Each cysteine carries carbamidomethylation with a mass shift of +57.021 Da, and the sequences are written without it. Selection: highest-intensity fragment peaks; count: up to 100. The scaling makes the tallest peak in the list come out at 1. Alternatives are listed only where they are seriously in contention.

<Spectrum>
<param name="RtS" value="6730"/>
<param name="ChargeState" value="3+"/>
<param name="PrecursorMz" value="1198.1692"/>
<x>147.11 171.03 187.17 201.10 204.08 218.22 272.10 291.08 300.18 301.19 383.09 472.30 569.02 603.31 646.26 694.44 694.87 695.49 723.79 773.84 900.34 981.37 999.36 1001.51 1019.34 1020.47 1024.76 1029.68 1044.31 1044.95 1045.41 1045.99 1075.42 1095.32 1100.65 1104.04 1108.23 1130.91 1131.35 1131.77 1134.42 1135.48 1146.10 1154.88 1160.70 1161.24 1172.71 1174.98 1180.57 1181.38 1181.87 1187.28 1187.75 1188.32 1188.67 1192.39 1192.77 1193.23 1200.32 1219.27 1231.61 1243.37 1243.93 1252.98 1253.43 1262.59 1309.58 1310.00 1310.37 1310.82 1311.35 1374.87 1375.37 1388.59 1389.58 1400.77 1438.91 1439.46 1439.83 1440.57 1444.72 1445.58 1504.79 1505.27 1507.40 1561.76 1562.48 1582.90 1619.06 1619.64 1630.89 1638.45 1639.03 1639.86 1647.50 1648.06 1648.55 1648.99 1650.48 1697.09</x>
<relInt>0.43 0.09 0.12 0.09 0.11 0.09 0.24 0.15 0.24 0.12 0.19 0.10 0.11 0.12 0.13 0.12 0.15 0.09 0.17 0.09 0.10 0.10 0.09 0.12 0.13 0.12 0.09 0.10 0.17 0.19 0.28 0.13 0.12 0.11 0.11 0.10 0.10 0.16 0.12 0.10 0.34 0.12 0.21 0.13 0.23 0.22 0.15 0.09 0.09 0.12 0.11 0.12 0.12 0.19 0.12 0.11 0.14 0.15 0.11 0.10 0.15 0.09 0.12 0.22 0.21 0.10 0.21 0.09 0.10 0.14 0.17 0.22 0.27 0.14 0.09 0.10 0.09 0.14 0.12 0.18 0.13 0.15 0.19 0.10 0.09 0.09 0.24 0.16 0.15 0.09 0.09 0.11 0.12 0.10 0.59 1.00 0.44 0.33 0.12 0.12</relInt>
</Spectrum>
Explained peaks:
- y1, 147.11
- y2, 218.22
- y6, 646.26
- y9, 1019.34
- y10, 1134.42
- y13 2+, 694.44
- y14, 1444.72
- y20 2+, 1044.95
- y23 2+, 1188.32
- y24 2+, 1252.98
- y25 2+, 1310.00
- y26 2+, 1374.87
- y27 2+, 1439.46
- y31 2+, 1647.50
- y32 3+, 1160.70
- b2, 300.18
- b4, 472.30
- b14, 1562.48
- b18 2+, 1024.76
- b22 2+, 1180.57
- y2-NH3, 201.10
- y9-H2O, 1001.51
- b10-H2O, 1200.32
- a2, 272.10
- p-H2O 3+, 1192.39
- y10 13C, 1135.48
- y14 13C, 1445.58
Best match: LWGDDEEEDEDGDGRAEETGPGVDEEDSELVAK
Reliability: high, 99%
Modifications: none | Formula: C146H218N38O68 | Calculated monoisotopic mass: 3591.4769 Da | Backbone bonds with an ion: 19 of 32 | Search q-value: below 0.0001 | Precursor neutral mass: 3591.486 Da | Residues whose order the peaks leave open: G3-D4, D5-E6, D11-D13, R15-E18, P21-G22, E25-D27, S28-V31

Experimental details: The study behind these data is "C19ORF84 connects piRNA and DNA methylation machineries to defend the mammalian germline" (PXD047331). Sampled organism(s): Mus musculus. Protein cleavage by trypsin. The fragmentation method was HCD, and the measurements were made on Orbitrap Fusion Lumos. The fragment scans are low resolution (about ±0.5 m/z).